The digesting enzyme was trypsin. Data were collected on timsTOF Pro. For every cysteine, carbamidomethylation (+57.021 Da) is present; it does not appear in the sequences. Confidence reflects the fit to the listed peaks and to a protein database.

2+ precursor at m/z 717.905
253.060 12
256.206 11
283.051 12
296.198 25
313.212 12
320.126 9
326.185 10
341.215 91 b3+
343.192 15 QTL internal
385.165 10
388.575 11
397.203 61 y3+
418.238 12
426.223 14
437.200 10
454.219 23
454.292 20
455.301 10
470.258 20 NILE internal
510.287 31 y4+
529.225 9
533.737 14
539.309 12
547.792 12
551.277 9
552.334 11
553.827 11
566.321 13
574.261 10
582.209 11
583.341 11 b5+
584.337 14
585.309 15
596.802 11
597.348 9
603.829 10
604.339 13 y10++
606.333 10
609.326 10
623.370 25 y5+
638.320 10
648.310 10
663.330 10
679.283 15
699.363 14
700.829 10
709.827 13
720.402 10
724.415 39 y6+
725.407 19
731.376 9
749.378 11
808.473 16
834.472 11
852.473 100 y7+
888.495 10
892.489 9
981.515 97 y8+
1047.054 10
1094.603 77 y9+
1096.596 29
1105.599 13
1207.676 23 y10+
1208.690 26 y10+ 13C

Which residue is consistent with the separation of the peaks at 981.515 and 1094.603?
The difference is 113.088, which corresponds to leucine or isoleucine (L/I), residue mass 113.084.

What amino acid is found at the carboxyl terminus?
K (lysine).

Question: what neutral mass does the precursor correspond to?
Neutral mass = 2 × (m/z − 1.00728) = 1433.795 Da.

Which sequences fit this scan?
1. INILEQTLIYSK, firm

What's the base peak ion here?
m/z 852.473 is labelled y7+, which refers to the last 7 residues (QTLIYSK), charge 1+.

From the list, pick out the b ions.
b3 and b5.